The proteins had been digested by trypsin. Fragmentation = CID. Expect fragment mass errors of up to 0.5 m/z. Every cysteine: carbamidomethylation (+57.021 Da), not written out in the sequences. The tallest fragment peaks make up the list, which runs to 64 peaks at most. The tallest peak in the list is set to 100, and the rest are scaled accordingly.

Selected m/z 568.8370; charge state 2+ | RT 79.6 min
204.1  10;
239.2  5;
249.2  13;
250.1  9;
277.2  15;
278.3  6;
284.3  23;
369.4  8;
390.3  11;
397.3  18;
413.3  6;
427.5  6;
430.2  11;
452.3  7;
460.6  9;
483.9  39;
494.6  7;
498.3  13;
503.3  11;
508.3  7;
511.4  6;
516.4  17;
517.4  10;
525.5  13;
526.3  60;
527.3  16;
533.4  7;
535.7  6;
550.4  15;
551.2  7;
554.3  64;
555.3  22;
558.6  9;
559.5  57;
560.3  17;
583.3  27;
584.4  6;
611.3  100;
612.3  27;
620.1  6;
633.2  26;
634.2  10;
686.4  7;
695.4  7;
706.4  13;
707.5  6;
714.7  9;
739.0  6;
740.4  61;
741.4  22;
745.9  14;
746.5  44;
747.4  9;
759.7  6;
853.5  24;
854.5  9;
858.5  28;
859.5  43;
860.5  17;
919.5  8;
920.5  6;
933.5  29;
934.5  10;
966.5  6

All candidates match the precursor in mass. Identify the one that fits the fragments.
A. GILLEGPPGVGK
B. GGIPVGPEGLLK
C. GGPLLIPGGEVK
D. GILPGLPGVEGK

Best fit: A

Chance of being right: 99%
Identified fragments: 611.3 [y(7)] | 554.3 [y(6)] | 740.4 [y(8)] | 526.3 [b(5)] | 559.5 [precursor-18^2] | 483.9 [y(10)^2] | 933.5 [b(10)] | 583.3 [b(6)] | 612.3 [y(7) M+1] | 853.5 [y(9)] | 284.3 [b(3)] | 741.4 [y(8) M+1] | 555.3 [y(6) M+1] | 397.3 [b(4)] | 527.3 [b(5) M+1] | 498.3 [a(5)] | 204.1 [y(2)] | 934.5 [b(10) M+1] | 854.5 [y(9) M+1] | 369.4 [a(4)] | 508.3 [b(5)-18] | 427.5 [y(9)^2] | 966.5 [y(10)] | 584.4 [b(6) M+1]